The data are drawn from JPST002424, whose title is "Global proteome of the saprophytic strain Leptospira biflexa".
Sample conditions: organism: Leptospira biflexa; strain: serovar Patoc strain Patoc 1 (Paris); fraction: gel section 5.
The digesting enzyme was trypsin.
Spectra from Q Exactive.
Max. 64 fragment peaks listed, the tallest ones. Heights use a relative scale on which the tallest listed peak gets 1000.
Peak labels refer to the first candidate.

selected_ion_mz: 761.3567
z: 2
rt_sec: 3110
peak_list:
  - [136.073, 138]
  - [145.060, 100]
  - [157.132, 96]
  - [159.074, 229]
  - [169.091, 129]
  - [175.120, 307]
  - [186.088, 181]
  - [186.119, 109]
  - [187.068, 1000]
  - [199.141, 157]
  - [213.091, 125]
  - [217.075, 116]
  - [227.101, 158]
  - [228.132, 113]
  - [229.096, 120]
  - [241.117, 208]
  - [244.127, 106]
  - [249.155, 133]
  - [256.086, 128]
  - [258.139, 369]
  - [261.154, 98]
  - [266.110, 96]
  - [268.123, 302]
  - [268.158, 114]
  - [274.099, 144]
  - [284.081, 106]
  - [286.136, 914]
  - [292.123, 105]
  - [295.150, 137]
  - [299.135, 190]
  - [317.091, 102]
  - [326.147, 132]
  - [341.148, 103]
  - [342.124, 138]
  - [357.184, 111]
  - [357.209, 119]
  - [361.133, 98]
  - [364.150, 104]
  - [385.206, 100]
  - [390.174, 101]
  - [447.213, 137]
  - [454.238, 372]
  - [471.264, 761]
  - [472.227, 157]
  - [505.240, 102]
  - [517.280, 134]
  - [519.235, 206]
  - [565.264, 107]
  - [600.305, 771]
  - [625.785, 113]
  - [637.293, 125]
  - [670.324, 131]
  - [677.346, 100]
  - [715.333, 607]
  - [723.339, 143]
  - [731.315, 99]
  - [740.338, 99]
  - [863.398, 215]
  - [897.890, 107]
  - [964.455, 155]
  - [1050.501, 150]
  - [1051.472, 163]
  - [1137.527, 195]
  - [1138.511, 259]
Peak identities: 175.120 (y1), 471.264 (y4), 600.305 (y5), 715.333 (y6), 1050.501 (y9), 1137.527 (y10), 187.068 (b2), 286.136 (b3), 385.206 (b4), 1051.472 (b10), 357.184 (y3-NH3), 268.123 (b3-H2O), 454.238 (b5-H2O), 159.074 (a2), 258.139 (a3), 357.209 (a4), 199.141 (int. VV), 227.101 (int. EP), 364.150 (int. TFD)
Hits:
  GEVVSSTFDEPAQR 99%
Molecular formula: C64H100N18O25
Theoretical neutral mass: 1520.7107 Da
Precursor error: -7.8 ppm
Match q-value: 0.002
Precursor neutral mass: 1520.699 Da